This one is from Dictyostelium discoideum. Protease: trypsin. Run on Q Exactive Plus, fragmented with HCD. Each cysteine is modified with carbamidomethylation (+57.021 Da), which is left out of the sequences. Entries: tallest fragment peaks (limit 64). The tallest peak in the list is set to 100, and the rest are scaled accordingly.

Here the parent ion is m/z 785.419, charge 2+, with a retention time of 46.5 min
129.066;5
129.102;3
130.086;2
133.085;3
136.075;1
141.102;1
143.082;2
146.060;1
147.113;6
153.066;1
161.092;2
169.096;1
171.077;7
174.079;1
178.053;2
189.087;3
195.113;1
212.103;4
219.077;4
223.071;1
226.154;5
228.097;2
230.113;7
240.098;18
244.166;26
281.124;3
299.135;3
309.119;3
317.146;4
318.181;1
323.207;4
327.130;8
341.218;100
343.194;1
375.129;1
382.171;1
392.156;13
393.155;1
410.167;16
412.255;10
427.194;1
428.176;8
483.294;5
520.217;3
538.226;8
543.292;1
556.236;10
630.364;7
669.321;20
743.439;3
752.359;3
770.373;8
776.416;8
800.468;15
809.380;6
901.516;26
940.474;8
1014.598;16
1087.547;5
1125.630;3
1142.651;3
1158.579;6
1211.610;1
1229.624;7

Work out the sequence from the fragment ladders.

The precursor is at m/z 785.419, its charge is 2+, and its neutral mass is 1568.823 Da.

y series (read from the C-terminus; start 19.018, water plus a proton):
y1 147.113: +128.095 = K
y2 244.166: +97.053 = P
y3 341.218: +97.052 = P
y4 412.255: +71.037 = A
y5 483.294: +71.039 = A
y6 630.364: +147.070 = F
y7 743.439: +113.075 = L/I
y8 800.468: +57.029 = G
y9 901.516: +101.048 = T
y10 1014.598: +113.082 = L/I
y11 1142.651: +128.053 = Q
From the final y ion to the whole peptide (MH+): 427.18 = residues left unassigned

b-ion ladder, read starting at the N-terminus, from a single proton (1.007):
b? 240.098: +239.091 = residues left unassigned
b? 327.130: +87.032 = S
b? 428.176: +101.046 = T
b? 556.236: +128.060 = Q
b? 669.321: +113.085 = L/I
b? 770.373: +101.052 = T
b? 940.474: +170.101 = a gap consistent with A + V, or G + L/I
b? 1087.547: +147.073 = F
b? 1158.579: +71.032 = A
b? 1229.624: +71.045 = A
Taking water and the last b ion from MH+ leaves 322.20 = residues left unassigned

Combined: [gap 239.091]STQLTGLFAAPPK. These steps give only the mass of each gap. Read L as L or I.

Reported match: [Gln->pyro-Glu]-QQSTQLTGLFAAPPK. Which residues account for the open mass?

[Gln->pyro-Glu]-QQ accounts for the 239.091 gap (calc. 239.091).
Total: 1568.820 Da calculated, 1568.823 Da from the precursor.

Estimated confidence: 99%
Peak annotations: 147.113 is y1 | 244.166 is y2 | 341.218 is y3 | 412.255 is y4 | 483.294 is y5 | 630.364 is y6 | 743.439 is y7 | 800.468 is y8 | 901.516 is y9 | 1014.598 is y10 | 1142.651 is y11 | 240.098 is b2 | 327.130 is b3 | 428.176 is b4 | 556.236 is b5 | 669.321 is b6 | 770.373 is b7 | 940.474 is b9 | 1087.547 is b10 | 1158.579 is b11 | 1229.624 is b12 | 129.102 is y1-H2O | 130.086 is y1-NH3 | 226.154 is y2-H2O | 323.207 is y3-H2O | 1125.630 is y11-NH3 | 223.071 is b2-NH3 | 309.119 is b3-H2O | 410.167 is b4-H2O | 538.226 is b5-H2O | 752.359 is b7-H2O | 809.380 is b8-H2O | 1211.610 is b12-H2O | 212.103 is a2 | 299.135 is a3 | 776.416 is precursor-H2O++ | 141.102 is internal AP-CO | 143.082 is internal AA | 161.092 is internal ST-CO | 169.096 is internal AP | 171.077 is internal ST-H2O | 189.087 is internal ST | 195.113 is internal PP | 230.113 is internal TQ | 317.146 is internal QST | 318.181 is internal GLF